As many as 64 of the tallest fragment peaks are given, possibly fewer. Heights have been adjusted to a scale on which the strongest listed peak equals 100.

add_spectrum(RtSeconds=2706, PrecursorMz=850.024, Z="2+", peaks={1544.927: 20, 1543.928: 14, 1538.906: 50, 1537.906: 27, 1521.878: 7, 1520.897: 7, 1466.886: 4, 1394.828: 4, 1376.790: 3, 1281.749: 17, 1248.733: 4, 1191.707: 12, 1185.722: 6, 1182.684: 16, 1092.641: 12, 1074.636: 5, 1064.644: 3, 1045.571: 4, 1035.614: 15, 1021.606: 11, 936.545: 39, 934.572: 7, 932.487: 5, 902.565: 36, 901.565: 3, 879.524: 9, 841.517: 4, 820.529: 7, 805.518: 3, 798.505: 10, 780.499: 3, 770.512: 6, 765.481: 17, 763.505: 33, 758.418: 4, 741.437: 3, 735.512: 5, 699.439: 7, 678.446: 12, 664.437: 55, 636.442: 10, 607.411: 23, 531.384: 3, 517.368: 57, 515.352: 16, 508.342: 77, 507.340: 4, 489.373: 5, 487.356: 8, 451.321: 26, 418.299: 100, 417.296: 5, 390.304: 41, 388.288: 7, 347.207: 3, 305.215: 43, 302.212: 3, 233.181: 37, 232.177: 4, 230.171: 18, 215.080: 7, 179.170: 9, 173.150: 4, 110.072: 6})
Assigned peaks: 305.215 [intact tag], 390.304 [a1], 418.299 [b1], 451.321 [y1], 489.373 [a2], 508.342 [y2], 517.368 [b2], 607.411 [y3], 636.442 [a3], 664.437 [b3], 678.446 [y4], 735.512 [a4], 763.505 [b4], 765.481 [y5], 820.529 [b5], 841.517 [prec-NH3(2+)], 879.524 [y6], 934.572 [b6], 936.545 [y7], 1021.606 [b7], 1035.614 [y8], 1064.644 [a8], 1074.636 [b8-H2O], 1092.641 [b8], 1182.684 [y9], 1191.707 [b9], 1248.733 [b10], 1281.749 [y10]
Top candidate: (+304.21)-IVFVGNSAVGK(+304.21)
How sure: very strong, 99%
Formula: C66[13C]14H133N15[15N]4O20; Source protein: EF-hand calcium-binding domain-containing protein 4B (CRACR2A, Q9BSW2); Species: Homo sapiens; Order taken from the database: none

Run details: The origin of the sample is Homo sapiens. Cells heated 3 min at 8 temperatures (41–63 °C), freeze-thaw lysis, soluble fraction digested with Lys-C/trypsin, TMTpro 16-plex labeled (two cell lines per set), HiRIEF fractionation (pI 3-10), nanoLC C18 on Q Exactive HF, DDA top5 HCD. Experimental condition: material: cells; health: childhood B cell precursor acute lymphoblastic leukemia; extract: soluble protein after heat treatment; fraction: 56. Enzyme used for proteolysis: trypsin. For these measurements the instrument was Q Exactive HF and fragmentation was done by HCD.